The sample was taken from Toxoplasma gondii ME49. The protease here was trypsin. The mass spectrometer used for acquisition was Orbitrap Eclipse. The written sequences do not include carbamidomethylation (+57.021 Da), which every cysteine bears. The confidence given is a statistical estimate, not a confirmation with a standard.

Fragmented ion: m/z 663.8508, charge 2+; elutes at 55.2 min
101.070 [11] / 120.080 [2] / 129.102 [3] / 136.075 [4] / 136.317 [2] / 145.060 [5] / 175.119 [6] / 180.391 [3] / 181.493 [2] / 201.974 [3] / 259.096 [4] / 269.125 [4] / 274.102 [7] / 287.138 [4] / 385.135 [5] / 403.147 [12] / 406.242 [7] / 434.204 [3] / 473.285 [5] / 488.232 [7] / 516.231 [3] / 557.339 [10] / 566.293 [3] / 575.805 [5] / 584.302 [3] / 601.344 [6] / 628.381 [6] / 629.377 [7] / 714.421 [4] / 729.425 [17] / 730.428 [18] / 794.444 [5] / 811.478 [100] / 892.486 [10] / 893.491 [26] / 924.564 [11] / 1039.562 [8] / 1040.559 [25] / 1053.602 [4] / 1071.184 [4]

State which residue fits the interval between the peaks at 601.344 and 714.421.
A gap of 113.077 fits leucine or isoleucine (L/I), residue mass 113.084.

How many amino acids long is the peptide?
12 residues in total.

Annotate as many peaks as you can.
175.119 y(1) +R; 473.285 y(4) +AVQ; 601.344 y(5) +Q; 714.421 y(6) +L; 811.478 y(7) +P; 406.242 y(7)^2+; 924.564 y(8) +L; 1053.602 y(9) +E; 145.060 b(2) +SG; 274.102 b(3) +E; 403.147 b(4) +E; 516.231 b(5) +L; 794.444 y(7)-NH3; 385.135 b(4)-H2O; 488.232 a(5); 101.070 imm Q

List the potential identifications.
SGEELPLQAVQR
How sure: 90%
Likely co-fragmented peptide: ASQFYTAPTALR, charge 2, m/z 663.35; its peaks: 434.204 b(4); 557.339 y(5); 628.381 y(6); 729.425 y(7); 892.486 y(8); 1039.562 y(9)